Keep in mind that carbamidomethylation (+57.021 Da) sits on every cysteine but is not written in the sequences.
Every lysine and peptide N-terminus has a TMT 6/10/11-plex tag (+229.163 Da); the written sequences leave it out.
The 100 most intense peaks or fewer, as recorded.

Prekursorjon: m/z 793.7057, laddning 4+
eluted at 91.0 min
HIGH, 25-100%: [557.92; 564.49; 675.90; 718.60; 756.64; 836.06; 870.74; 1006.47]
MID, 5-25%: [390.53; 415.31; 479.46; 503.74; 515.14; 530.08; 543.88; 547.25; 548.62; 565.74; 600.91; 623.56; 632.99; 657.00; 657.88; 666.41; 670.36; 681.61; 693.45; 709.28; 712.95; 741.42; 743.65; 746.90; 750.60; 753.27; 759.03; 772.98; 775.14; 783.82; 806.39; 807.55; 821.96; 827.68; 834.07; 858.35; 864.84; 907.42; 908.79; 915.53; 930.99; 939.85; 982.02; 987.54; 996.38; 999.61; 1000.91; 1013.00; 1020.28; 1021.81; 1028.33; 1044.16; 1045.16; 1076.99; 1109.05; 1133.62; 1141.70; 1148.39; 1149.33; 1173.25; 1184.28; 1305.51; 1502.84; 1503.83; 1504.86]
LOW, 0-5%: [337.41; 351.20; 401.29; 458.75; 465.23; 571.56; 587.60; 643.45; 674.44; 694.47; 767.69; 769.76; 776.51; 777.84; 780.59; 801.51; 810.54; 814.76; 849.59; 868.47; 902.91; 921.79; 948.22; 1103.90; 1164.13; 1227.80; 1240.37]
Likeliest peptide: KLQQENLKPQEQLTLEPYER (confidence 0.99)
Mods: only the fixed ones
Formula: C133[13C]12H238N33[15N]3O42
Theoretical neutral mass: 3170.7908 Da
Precursor mass error: +0.9 ppm
Intensity explained: 17%
Bond coverage: 11 of 19
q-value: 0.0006
Source protein: RNA 2'-O-methyltransferase FBLL1 (FBLL1, A6NHQ2)
Residues whose order the peaks leave open: L2-E5, N6-L7, P9-Q10, P17-R20
Labelled peaks: 547.25 -> y4-NH3 | 564.49 -> y4 | 587.60 -> b1 | 675.90 -> b11+++ | 693.45 -> y5 | 694.47 -> y5 isotope | 806.39 -> y6 | 807.55 -> y6 isotope | 810.54 -> b3-H2O | 907.42 -> y7 | 930.99 -> y13++ | 948.22 -> b10++ | 1013.00 -> b11++ | 1044.16 -> y15++ | 1076.99 -> b12++ | 1240.37 -> b15++ | 1502.84 -> y12

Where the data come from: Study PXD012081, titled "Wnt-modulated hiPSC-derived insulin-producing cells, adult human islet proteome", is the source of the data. Biological source: Homo sapiens. The sample: run type: fraction series; material: hiPSC-derived pancreatic endocrine cells and adult pancreatic islets (mixed in TMT pool); extract: basic pH reversed-phase peptide fraction. Protein digestion was performed with trypsin. The instrument in this experiment was Orbitrap Fusion; ions were fragmented by CID. MS2 resolution: low (0.5 m/z tolerance).